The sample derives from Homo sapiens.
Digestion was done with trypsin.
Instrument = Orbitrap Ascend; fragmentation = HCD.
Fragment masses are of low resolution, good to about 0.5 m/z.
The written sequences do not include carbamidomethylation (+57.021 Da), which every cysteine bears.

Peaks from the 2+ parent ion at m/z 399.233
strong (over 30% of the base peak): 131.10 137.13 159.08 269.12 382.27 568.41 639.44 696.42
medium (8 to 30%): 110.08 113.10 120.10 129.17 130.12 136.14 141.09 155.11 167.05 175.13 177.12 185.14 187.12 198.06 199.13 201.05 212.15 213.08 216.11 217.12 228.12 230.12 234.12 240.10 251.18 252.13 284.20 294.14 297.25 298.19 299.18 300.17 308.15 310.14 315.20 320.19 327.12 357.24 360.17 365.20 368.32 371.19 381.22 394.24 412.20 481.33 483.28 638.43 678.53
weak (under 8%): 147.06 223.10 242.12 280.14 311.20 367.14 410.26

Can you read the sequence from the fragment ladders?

The 2+ precursor at m/z 399.233 corresponds to a neutral mass of 796.451 Da.

y series, C-terminal residue first, counted from water plus a proton (19.018):
y? 155.11: +136.09 = residues left unassigned
y? 269.12: +114.01 = N
y? 382.27: +113.15 = L/I
y? 481.33: +99.06 = V
y? 568.41: +87.08 = S
y? 639.44: +71.03 = A
y? 696.42: +56.98 = G
Subtracting the last y ion from MH+: 101.04 = T

From the N-terminus, the b series, with one proton (1.007) as its origin:
b2 159.08: +158.07 = a gap, perhaps A + S, or G + T
b3 230.12: +71.04 = A

From these steps alone: TGASVLN{136.09}. Each L may be isoleucine.

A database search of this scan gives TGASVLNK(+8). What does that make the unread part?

Gap 136.09 -> K(+8) (136.109)
Whole peptide: calculated 796.453 Da, measured 796.451.

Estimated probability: 99%
What each peak is: a2 = 131.10, y1-H2O = 137.13, b2-H2O = 141.09, y1 = 155.11, b2 = 159.08, b3-H2O = 212.15, b3 = 230.12, y2-H2O = 251.18, y2-NH3 = 252.13, y2 = 269.12, b4-H2O = 299.18, y6(2+) = 320.19, y3-NH3 = 365.20, y3 = 382.27, y4 = 481.33, y5 = 568.41, y6 = 639.44, y7 = 696.42